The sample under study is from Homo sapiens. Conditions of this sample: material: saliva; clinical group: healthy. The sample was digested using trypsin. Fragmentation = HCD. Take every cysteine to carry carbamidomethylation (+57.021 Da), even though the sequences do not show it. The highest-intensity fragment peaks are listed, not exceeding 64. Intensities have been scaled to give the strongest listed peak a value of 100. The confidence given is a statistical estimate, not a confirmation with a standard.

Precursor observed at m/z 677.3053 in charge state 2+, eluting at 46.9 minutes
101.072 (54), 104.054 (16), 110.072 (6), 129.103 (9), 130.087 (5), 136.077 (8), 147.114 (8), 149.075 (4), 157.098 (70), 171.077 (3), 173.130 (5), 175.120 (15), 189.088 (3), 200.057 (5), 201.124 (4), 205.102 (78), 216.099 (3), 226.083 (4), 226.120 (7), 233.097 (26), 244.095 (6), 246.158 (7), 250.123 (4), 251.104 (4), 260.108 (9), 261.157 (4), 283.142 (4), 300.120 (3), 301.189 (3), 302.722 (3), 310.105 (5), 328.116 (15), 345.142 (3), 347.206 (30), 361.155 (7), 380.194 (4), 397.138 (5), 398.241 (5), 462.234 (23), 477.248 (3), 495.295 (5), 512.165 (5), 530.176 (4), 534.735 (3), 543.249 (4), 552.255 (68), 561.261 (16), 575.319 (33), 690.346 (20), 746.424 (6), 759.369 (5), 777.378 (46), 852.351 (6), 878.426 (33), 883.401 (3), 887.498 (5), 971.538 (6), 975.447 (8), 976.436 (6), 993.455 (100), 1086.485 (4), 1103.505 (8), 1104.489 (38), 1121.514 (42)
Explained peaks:
- 175.120: y1
- 246.158: y2
- 347.206: y3
- 462.234: y4
- 575.319: y5
- 690.346: y6
- 777.378: y7
- 878.426: y8
- 993.455: y9
- 1121.514: y10
- 561.261: y10(2+)
- 233.097: b2
- 361.155: b3
- 759.369: y7-H2O
- 975.447: y9-H2O
- 976.436: y9-NH3
- 1103.505: y10-H2O
- 1104.489: y10-NH3
- 552.255: y10-H2O(2+)
- 205.102: a2
- 171.077: internal-TS-H2O
- 189.088: internal-TS
- 216.099: internal-QN(+0.98)-CO
- 244.095: internal-QN(+0.98)
- 260.108: internal-MQ
- 345.142: internal-QN(+0.98)T
- 101.072: immonium Q
- 104.054: immonium M
Match: TMQN(+0.98)TSDLDTAR
Reliability: 99%
PTMs: deamidation on N4
Formula: C52H88N16O24S
Organism: Homo sapiens
Precursor neutral mass: 1352.596 Da